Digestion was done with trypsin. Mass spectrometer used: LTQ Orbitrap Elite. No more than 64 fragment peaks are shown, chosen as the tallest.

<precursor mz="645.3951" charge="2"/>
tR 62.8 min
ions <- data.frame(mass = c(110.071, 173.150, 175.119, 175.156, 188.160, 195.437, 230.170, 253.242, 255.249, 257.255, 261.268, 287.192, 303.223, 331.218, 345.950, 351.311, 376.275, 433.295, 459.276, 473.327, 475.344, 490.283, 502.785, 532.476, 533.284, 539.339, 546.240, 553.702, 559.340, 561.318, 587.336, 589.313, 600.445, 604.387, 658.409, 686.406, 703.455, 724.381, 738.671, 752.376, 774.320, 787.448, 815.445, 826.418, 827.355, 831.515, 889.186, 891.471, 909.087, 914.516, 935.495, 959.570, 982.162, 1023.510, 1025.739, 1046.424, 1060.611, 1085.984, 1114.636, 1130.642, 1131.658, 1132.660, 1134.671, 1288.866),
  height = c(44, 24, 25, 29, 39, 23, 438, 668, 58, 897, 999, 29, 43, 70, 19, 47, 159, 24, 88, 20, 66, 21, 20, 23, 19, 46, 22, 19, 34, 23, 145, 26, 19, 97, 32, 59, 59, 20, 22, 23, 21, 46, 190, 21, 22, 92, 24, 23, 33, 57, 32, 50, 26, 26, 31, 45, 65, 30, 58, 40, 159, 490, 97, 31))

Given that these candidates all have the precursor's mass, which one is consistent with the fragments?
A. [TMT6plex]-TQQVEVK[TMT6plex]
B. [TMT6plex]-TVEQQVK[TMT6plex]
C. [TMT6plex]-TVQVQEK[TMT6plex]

Option A. In terms of matched b and y ions, the counts are 12 for A, 6 for B and 4 for C.

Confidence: high
Fragment annotation: 230.170 [whole tag], 303.223 [a1], 331.218 [b1], 376.275 [y1], 459.276 [b2], 475.344 [y2], 559.340 [a3], 587.336 [b3], 604.387 [y3], 658.409 [a4], 686.406 [b4], 703.455 [y4], 787.448 [a5], 815.445 [b5], 831.515 [y5], 914.516 [b6], 959.570 [y6]